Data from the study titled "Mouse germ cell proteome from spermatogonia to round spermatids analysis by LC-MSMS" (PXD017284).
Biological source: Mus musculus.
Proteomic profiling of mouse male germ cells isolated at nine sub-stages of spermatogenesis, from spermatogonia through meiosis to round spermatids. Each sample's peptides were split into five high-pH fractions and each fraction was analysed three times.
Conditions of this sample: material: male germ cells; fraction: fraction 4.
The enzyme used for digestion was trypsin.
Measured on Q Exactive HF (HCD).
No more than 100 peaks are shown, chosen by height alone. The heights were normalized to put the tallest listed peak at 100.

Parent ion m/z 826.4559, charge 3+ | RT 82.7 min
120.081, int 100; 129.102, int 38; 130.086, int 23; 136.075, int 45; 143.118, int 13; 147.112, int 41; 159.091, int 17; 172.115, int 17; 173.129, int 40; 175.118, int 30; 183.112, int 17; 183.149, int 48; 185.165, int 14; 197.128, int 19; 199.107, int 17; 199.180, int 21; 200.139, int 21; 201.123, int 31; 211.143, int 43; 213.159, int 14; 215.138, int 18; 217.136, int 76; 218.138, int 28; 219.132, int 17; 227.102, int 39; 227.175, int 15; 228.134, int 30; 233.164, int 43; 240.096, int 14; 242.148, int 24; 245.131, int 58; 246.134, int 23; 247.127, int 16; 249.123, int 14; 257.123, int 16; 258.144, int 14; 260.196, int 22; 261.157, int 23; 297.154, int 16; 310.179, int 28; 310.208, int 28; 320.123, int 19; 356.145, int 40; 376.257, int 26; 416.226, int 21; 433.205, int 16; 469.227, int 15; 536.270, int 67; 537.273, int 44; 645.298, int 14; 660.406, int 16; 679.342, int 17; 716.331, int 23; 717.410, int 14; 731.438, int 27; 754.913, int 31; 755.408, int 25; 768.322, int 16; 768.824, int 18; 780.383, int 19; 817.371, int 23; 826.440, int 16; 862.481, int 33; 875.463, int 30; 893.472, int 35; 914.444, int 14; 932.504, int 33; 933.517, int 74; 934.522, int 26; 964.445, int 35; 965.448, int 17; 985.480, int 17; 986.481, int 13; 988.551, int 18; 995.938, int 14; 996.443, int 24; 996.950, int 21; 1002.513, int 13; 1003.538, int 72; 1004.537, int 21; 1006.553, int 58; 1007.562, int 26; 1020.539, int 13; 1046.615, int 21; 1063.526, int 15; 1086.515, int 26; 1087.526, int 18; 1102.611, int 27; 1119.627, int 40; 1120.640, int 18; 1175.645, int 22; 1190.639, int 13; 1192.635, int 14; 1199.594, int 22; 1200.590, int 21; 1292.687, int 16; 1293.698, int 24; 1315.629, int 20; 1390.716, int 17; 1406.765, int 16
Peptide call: EVEAHLTLLLQQVASQENTLLK (confidence 99%)
Modifications: none | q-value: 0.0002 | Organism: Mus musculus | Stretches of unproven order: E1-L6, S15-Q16, E17-N18, T19-L20
Ion assignments:
147.112 → y1
260.196 → y2
717.410 → y6
932.504 → y8
1003.538 → y9
1102.611 → y10
679.342 → b6
780.383 → b7
893.472 → b8
1006.553 → b9
1119.627 → b10
1002.513 → b18 2+
129.102 → y1-H2O
130.086 → y1-NH3
875.463 → b8-H2O
988.551 → b9-H2O
201.123 → a2
1004.537 → y9 isotope
1007.562 → b9 isotope
1120.640 → b10 isotope
Looks chimeric with: SLGISPFHEFAEVVFTANDSGPR (3+), giving y1 175.118, b3 258.144, y4 416.226, y7 716.331, y9 964.445, b12 1315.629